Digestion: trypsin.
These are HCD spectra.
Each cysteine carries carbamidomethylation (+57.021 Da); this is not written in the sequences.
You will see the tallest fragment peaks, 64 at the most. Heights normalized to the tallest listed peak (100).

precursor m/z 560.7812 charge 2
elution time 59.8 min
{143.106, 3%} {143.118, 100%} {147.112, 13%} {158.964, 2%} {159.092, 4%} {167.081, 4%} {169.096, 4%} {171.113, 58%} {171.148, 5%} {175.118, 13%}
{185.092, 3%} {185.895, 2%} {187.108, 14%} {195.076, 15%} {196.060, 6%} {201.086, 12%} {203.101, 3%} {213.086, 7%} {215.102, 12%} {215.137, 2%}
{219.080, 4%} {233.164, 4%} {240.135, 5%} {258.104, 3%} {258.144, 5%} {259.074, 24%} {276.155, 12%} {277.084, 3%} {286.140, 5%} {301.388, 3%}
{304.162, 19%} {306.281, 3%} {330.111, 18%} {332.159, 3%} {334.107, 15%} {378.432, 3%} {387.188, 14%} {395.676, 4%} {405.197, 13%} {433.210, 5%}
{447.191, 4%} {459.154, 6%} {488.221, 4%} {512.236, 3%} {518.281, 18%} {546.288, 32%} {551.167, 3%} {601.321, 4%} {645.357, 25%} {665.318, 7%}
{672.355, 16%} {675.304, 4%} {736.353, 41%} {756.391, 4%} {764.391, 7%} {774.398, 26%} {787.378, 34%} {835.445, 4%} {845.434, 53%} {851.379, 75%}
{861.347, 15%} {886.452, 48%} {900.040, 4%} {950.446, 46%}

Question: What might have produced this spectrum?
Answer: AVVDAM(ox)IEEK [0.99]

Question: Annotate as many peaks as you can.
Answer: a2 (143.118) | y7 (851.379) | b2 (171.113) | y8-CH4SO (886.452) | y8 (950.446) | y6 (736.353) | y7-CH4SO (787.378) | y4 (518.281) | y6-CH4SO (672.355) | internal-DAM(ox) (334.107) | internal-VD-CO (187.108) | y3-H2O (387.188) | y1 (147.112) | y3 (405.197) | internal-VD (215.102) | y2 (276.155) | y5 (665.318) | y2-H2O (258.144) | internal-VDA (286.140) | internal-AM(ox) (219.080) | y5-CH4SO (601.321) | internal-DAM(ox)I (447.191)
Apparently also in the isolation window: EM(ox)AEVLEER (2+, m/z 561.26): y1 (175.118) | b2 (277.084) | y2 (304.162) | y4 (546.288) | y5 (645.357) | y6 (774.398) | y7 (845.434)